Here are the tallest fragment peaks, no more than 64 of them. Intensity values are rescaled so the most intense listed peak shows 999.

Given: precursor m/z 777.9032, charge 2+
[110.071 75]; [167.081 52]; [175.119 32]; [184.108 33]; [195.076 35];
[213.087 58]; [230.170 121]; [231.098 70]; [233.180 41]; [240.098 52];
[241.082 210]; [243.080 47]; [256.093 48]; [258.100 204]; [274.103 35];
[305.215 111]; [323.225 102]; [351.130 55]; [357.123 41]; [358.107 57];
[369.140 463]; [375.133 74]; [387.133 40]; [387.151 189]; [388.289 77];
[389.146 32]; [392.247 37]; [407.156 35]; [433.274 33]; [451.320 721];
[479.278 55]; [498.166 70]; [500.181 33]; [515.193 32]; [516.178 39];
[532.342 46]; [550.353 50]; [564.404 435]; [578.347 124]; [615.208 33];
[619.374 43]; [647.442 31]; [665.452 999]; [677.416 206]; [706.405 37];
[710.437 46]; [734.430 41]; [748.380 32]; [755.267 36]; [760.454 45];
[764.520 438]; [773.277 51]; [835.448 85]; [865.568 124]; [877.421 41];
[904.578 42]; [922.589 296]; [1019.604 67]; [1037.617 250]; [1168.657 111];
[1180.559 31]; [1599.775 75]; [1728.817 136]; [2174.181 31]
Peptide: EEQMDGTVTLK[+304.2071]
Reliability: very high, 99%
Modified residues: a TMTpro tag on K11; Elemental formula: C59[13C]7H112N14[15N]2O24S; Calculated monoisotopic mass: 1553.7932 Da; Mass error: -0.8 ppm; Share of listed intensity explained: 66%; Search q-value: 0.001; Protein match: DNA damage-binding protein 1 (Ddb1, Q9ESW0); Position in protein: 288-298; Taxon: Rattus norvegicus
Marked peaks: 451.320: y1; 564.404: y2; 665.452: y3; 764.520: y4; 865.568: y5; 922.589: y6; 1037.617: y7; 1168.657: y8; 387.151: b3; 647.442: y3-H2O; 904.578: y6-H2O; 1019.604: y7-H2O; 241.082: b2-H2O; 369.140: b3-H2O; 500.181: b4-H2O; 615.208: b5-H2O; 773.277: b7-H2O; 231.098: a2; 256.093: DGT-H2O internal; 274.103: DGT internal; 375.133: QMD internal; 389.146: EQM internal; 305.215: intact tag

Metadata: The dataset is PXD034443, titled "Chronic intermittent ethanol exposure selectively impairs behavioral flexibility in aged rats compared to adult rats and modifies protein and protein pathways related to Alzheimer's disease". Organism of origin: Rattus norvegicus. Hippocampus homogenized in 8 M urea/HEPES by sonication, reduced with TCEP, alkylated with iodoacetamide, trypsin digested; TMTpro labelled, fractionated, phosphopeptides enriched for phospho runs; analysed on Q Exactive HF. Experimental condition: material: hippocampus; time: young adult (8 weeks old at start); tmt mix: ethanol gavage and water gavage rats; fraction: 10. Proteins were proteolysed with trypsin. Tandem mass spectra were obtained on Q Exactive HF.